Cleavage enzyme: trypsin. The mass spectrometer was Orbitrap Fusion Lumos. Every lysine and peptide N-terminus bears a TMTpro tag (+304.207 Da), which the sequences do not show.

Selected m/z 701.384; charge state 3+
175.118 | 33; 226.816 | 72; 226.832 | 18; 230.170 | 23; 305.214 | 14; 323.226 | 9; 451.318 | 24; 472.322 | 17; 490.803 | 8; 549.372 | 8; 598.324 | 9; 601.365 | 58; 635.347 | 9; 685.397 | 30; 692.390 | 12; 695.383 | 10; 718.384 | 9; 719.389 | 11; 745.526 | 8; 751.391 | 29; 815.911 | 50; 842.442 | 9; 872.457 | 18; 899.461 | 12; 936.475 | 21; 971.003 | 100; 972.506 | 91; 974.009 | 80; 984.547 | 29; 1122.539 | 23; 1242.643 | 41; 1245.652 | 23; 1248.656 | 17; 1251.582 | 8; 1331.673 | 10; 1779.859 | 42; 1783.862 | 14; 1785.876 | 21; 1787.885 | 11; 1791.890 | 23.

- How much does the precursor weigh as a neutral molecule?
  By the relation M = (m/z − 1.00728) × 3, M is 2101.130 Da.

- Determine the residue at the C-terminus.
  Arginine, i.e. R.

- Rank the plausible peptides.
  NKEGEGYDEILAR
Probability correct: 0.99

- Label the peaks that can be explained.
  y1 at 175.118, whole tag at 305.214, y4 at 472.322, b3++ at 490.803, y5 at 601.365, p-H2O+++ at 695.383, b8++ at 751.391, b9++ at 815.911, y12++ at 842.442, b10++ at 872.457, y8 at 936.475, y10 at 1122.539, y11 at 1251.582

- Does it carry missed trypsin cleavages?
  1 missed, following K2.